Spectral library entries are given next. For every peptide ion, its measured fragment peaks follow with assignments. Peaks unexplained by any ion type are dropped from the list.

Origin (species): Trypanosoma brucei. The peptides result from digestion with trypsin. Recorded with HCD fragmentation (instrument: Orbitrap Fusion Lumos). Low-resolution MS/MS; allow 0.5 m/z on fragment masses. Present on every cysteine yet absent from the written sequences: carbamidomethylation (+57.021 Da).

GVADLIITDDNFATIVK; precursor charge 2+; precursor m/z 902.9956
157.1	23	b2
228.2	16	b3 or y2-18
246.2	13	y2
342.2	12	y3-17
343.2	37	b4
428.3	30	a5
438.3	26	b5-18
456.3	61	b5
457.2	15	b5 isotope
460.3	20	y4
531.3	19	y5
541.4	19	a6
569.4	26	b6
907.5	12	y8
1022.6	25	y9
1023.6	17	y9 isotope
1123.6	80	y10
1124.6	49	y10 isotope
1236.7	100	y11
1237.7	82	y11 isotope
1349.8	44	y12
1350.9	32	y12 isotope
Probability: 90%

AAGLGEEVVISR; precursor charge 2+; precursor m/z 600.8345
115.2	11	a2
143.1	30	b2
175.1	14	y1
200.2	39	b3
262.2	9	y2
285.2	24	a4
375.2	15	y3
474.3	19	y4
565.3	9	y11^2
573.4	22	y5
574.5	9	y5 isotope
702.5	30	y6
703.5	10	y6 isotope
831.5	21	y7
832.5	10	y7 isotope
888.5	100	y8
889.5	46	y8 isotope
1058.7	19	y10
1059.7	11	y10 isotope
Probability: 99%

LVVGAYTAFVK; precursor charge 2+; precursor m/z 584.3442
129.2	7	y1-18
136.2	9	immonium Y
147.1	8	y1
185.2	100	a2
213.3	61	b2
228.2	9	y2-18
393.3	17	y3
446.2	11	y4-18
464.3	17	y4
548.3	8	y5-17
565.3	12	y5
710.5	8	y6-18
728.5	14	y6
799.5	11	y7
856.5	52	y8
857.5	26	y8 isotope
955.6	51	y9
956.5	31	y9 isotope
Probability: 99%